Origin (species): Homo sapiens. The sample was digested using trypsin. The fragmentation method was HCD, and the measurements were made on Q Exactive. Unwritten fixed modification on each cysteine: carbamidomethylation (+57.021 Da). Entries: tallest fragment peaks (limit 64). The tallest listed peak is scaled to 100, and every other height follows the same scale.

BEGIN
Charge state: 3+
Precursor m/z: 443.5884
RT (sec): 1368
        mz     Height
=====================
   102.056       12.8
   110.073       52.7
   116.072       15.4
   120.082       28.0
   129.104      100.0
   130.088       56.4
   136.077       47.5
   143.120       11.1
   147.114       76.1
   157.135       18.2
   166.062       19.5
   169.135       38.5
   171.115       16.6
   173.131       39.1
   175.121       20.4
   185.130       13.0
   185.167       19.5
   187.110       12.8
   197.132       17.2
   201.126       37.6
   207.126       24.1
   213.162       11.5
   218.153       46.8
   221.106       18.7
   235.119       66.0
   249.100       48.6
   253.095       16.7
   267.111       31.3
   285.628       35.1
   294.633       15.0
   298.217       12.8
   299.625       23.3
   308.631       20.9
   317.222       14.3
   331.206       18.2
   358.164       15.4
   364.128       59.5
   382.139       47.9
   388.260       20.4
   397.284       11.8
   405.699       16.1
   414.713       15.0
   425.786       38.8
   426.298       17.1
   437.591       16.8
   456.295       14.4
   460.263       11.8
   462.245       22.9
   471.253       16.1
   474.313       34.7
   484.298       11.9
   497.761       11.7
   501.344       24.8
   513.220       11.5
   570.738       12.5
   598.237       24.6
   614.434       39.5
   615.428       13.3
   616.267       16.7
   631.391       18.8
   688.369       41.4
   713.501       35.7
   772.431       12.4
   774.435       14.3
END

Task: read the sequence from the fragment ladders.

The neutral mass is 1327.743 Da for the 3+ precursor at m/z 443.5884.

y ions in order from the C-terminus, measured from water plus a proton (19.018):
y1 147.114: +128.096 = K
y2 218.153: +71.039 = A
y3 317.222: +99.069 = V
y4 388.260: +71.038 = A
y5 501.344: +113.084 = L/I
y6 614.434: +113.090 = L/I
y7 713.501: +99.067 = V
Beyond the last y ion, up to the whole peptide (MH+): 615.25 = residues left unassigned

b ions, from the N-terminus, starting at a proton (1.007):
b2 267.111: +266.104 = possibly E + H (order not shown)
b3 382.139: +115.028 = D

Between the cleavages of b 382.139 and y 713.501, by the precursor mass: 234.12 = possibly A + Y, or F + S, or H + P (order not shown)

From these steps alone: (266.104 Da)D(234.12 Da)VLLAVAK. Each L may be isoleucine.

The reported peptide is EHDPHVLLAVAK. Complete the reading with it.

The gap of 266.104 is EH, calculated 266.102.
The gap of 234.12 is PH, calculated 234.112.
The whole peptide comes to 1327.725 Da, against 1327.743 measured.

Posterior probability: 99%
Ions assigned:
102.056  a1
110.073  imm. H
129.104  y1-H2O
130.088  y1-NH3
143.120  internal-AV-CO
147.114  y1
157.135  internal-LA-CO
171.115  internal-AV
185.130  internal-LA
185.167  internal-VL-CO
201.126  y2-NH3
213.162  internal-VL
218.153  y2
249.100  b2-H2O
253.095  internal-HD
267.111  b2
298.217  internal-LLA
299.625  b5-H2O 2+
308.631  b5 2+
317.222  y3
358.164  b6 2+
364.128  b3-H2O
382.139  b3
388.260  y4
397.284  internal-VLLA
405.699  b7-H2O 2+
414.713  b7 2+
425.786  y8 2+
437.591  prec-H2O 3+
462.245  b8-H2O 2+
471.253  b8 2+
474.313  y9 2+
497.761  b9-H2O 2+
501.344  y5
598.237  b5-H2O
614.434  y6
713.501  y7